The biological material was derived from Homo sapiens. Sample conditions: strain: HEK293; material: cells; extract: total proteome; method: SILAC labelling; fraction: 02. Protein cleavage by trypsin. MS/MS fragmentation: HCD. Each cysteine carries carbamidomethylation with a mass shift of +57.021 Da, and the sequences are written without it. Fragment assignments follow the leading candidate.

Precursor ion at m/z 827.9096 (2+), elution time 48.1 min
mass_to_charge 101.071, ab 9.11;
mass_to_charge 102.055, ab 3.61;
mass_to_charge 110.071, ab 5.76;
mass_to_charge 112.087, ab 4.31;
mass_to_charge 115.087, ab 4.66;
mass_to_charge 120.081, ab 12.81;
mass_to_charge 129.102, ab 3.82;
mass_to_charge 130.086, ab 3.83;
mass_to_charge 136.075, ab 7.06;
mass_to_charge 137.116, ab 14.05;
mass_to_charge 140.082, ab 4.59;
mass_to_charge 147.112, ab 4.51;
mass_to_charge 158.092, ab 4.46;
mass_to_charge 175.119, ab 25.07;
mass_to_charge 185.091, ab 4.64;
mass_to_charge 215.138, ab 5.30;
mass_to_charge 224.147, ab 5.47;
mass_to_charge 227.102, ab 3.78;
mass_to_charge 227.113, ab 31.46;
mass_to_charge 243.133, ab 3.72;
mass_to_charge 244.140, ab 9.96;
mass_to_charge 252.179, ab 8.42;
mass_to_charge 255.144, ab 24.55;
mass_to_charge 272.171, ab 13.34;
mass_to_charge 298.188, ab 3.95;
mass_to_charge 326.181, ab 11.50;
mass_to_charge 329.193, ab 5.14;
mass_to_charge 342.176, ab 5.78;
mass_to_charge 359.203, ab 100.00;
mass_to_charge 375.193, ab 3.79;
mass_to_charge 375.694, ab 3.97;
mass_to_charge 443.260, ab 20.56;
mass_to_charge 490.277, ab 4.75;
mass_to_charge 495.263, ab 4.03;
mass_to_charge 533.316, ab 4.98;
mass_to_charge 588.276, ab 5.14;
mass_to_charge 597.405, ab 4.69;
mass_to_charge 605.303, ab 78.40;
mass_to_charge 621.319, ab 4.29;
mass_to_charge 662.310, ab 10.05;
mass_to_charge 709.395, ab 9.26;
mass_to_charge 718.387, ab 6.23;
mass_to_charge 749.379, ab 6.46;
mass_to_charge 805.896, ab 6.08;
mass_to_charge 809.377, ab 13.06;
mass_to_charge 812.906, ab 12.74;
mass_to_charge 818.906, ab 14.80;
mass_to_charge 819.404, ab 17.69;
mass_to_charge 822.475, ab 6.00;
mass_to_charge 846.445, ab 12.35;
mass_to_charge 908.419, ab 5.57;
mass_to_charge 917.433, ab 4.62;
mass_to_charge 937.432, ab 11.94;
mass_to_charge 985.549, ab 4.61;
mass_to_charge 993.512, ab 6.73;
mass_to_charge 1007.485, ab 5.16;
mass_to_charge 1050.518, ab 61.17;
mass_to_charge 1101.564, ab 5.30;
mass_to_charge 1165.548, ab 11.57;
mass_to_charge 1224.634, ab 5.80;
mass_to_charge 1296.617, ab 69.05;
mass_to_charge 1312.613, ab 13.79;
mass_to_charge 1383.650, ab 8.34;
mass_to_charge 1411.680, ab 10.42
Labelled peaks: 101.07 is imm. Q, 112.09 is imm. R-NH3, 120.08 is imm. F, 158.09 is y1-NH3, 175.12 is y1, 185.09 is internal-SP, 227.11 is b2-NH3, 244.14 is b2, 255.14 is y2-NH3, 272.17 is y2, 326.18 is b3-NH3, 342.18 is y3-NH3, 359.20 is y3, 490.28 is b4, 588.28 is b5-NH3, 605.30 is b5, 662.31 is y6, 718.39 is b6, 809.38 is y7, 818.91 is prec-H2O^2, 819.40 is prec-NH3^2, 846.45 is b7, 937.43 is y8, 993.51 is b8, 1050.52 is y9, 1165.55 is y10, 1296.62 is b11, 1312.61 is y11, 1383.65 is b12, 1411.68 is y12
Candidate: SRVFDLQFSTDSPR 0.99
Elemental formula: C72H111N21O24; Intensity explained: 75%; Cleavages seen: 10 of 13; Measured neutral mass: 1653.805 Da